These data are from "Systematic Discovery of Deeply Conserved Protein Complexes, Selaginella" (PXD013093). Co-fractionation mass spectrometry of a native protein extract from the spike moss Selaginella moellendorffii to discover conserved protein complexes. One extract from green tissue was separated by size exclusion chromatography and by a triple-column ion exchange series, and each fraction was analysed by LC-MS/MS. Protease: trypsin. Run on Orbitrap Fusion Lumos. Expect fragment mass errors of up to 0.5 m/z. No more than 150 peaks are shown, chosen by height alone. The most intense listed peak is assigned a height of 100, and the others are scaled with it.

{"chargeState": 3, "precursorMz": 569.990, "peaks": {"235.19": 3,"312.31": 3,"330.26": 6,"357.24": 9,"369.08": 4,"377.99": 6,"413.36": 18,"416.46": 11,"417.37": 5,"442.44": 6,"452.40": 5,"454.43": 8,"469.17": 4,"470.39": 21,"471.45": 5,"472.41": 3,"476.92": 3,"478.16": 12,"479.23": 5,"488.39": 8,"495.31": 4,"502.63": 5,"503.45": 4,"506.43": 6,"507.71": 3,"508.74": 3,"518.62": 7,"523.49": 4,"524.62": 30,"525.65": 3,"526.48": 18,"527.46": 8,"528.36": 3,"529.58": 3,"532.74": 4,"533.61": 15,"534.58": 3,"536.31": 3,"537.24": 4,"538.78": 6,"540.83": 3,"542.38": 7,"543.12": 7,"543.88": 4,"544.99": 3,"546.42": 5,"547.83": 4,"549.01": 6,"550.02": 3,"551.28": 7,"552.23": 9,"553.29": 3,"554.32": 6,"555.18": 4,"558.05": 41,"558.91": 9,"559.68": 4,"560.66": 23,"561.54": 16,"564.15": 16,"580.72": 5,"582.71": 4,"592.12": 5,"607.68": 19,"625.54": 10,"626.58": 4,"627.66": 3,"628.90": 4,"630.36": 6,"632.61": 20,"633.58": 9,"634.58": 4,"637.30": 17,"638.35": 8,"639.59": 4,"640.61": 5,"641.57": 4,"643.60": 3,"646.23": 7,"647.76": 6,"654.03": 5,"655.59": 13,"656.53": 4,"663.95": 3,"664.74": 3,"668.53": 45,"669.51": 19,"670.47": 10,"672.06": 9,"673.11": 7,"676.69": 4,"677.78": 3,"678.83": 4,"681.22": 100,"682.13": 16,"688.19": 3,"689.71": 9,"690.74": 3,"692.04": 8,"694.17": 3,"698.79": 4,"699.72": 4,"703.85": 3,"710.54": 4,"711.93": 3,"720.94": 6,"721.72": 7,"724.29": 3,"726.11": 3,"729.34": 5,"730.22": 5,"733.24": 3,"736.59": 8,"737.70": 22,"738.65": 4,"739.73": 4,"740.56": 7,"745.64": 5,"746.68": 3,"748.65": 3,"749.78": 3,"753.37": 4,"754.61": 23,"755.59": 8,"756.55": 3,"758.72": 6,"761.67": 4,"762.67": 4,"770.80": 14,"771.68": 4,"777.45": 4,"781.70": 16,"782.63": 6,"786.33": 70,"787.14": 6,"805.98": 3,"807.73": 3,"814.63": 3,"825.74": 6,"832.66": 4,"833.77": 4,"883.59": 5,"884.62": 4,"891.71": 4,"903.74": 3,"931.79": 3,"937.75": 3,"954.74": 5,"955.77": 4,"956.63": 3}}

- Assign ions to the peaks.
  * 312.31 = y2+ +HR
* 413.36 = y3+ +T
* 526.48 = y4+ +L
* 625.54 = y5+ +V
* 883.59 = y7+ +EE
* 632.61 = y11++
* 681.22 = y12++ +P
* 737.70 = y13++ +I
* 786.33 = y14++ +P
* 655.59 = b6+
* 672.06 = y12-H2O++
* 533.61 = b10-H2O++
* 478.16 = b9++ or y8++
* 736.59 = y6-H2O+ or b7-H2O+
* 754.61 = y6+ or b7+
* 564.15 = precursor-H2O+++
* 626.58 = y5+ M+1
* 656.53 = b6+ M+1

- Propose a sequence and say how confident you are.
  1. HPIPPIVAEEVLTHR (99%)

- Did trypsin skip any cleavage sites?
  The peptide contains none.

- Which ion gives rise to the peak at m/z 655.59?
  The m/z 655.59 peak is b6+, meaning the first 6 residues (HPIPPI), charge 1+.